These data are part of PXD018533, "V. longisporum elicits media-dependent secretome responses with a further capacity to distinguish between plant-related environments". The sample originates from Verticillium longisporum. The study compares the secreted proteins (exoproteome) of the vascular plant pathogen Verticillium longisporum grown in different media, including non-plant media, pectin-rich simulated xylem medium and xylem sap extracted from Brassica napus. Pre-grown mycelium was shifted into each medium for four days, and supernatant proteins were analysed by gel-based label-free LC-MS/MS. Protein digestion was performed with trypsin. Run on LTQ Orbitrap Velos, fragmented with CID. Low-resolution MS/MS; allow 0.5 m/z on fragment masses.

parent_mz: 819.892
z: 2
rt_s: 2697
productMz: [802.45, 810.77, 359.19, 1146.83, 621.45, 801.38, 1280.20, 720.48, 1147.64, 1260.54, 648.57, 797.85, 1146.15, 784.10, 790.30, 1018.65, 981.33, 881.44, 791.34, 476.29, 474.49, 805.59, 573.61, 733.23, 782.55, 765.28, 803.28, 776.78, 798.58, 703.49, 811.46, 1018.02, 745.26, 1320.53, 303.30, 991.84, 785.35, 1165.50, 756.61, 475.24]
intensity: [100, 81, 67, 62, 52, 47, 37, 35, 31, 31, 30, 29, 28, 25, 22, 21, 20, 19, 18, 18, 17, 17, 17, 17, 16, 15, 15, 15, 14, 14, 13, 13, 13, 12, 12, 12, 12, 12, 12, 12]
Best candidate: YSGANPTN(deam)LVFDPSR
How sure: highly likely
Mods: deamidation on N8 | Elemental formula: C72H107N19O25 | Monoisotopic mass: 1637.7686 Da | Share of listed intensity explained: 42% | Observed mass: 1637.769 Da
Annotation: 359.19: y(3) | 474.49: y(4) | 476.29: b(5)-NH3 | 621.45: y(5) | 703.49: y(6)-NH3 | 720.48: y(6) | 810.77: precursor-H2O++ | 1018.65: b(10) | 1146.83: y(10) | 1147.64: y(10) M+1 | 1165.50: b(11) | 1260.54: y(11)